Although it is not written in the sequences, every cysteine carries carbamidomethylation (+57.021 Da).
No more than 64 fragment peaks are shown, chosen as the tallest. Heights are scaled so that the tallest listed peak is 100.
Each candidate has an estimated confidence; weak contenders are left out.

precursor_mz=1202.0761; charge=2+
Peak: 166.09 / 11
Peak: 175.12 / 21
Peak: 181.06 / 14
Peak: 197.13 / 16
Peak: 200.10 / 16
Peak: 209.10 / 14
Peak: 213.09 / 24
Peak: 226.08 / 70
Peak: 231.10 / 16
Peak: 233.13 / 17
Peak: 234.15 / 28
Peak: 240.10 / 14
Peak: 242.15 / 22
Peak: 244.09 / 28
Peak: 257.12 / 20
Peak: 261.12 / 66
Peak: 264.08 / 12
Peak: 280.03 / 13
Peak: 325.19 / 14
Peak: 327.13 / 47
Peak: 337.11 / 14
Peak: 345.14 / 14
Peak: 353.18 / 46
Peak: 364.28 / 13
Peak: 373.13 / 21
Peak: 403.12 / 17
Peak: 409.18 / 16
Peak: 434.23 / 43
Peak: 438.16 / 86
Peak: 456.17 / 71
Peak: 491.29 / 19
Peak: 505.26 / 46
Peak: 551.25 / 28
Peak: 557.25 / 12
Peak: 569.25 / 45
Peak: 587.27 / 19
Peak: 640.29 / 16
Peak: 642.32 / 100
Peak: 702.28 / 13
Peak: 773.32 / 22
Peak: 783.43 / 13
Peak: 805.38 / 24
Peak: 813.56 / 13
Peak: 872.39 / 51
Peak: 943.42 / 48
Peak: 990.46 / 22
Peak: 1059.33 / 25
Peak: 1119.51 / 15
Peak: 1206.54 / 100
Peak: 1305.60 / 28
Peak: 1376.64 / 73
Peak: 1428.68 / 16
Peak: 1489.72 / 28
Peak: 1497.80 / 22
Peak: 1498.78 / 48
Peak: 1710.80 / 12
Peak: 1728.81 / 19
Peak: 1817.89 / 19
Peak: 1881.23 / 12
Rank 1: ENETLAQQLAVSEANYHAAESK (99%)
Precursor error: +1.1 ppm; Bond coverage: 14 of 21; Protein match: EH domain-containing and endocytosis protein 1 (EDE1, P34216); Stretches of unproven order: E1-N2, T4-L5, A6-Q8, A14-N15, A19-E20, S21-K22
Assigned peaks:
m/z 234.15: y2
m/z 434.23: y4
m/z 505.26: y5
m/z 642.32: y6
m/z 805.38: y7
m/z 990.46: y9
m/z 1119.51: y10
m/z 1206.54: y11
m/z 1305.60: y12
m/z 1376.64: y13
m/z 1489.72: y14
m/z 244.09: b2
m/z 373.13: b3
m/z 587.27: b5
m/z 1728.81: y16-NH3
m/z 226.08: b2-H2O
m/z 456.17: b4-H2O
m/z 569.25: b5-H2O
m/z 640.29: b6-H2O
m/z 345.14: a3
m/z 200.10: int AQ
m/z 209.10: int HA
m/z 213.09: int ET-H2O
m/z 231.10: int ET
m/z 242.15: int QL
m/z 257.12: int QQ
m/z 409.18: int HAAE

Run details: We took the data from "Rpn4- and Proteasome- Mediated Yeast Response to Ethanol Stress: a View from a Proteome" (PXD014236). The biological source of the sample is Saccharomyces cerevisiae. Baker's yeast strains (wild type, RPN4 deletion, and reduced-proteasome PRE1 promoter mutant) were exposed briefly to ethanol. The proteomes were compared to see how the ubiquitin-proteasome system and Rpn4 shape the ethanol stress response. Sample details: medium: YPD. Proteins were cut into peptides with trypsin. What were the spectra measured on? Q Exactive HF.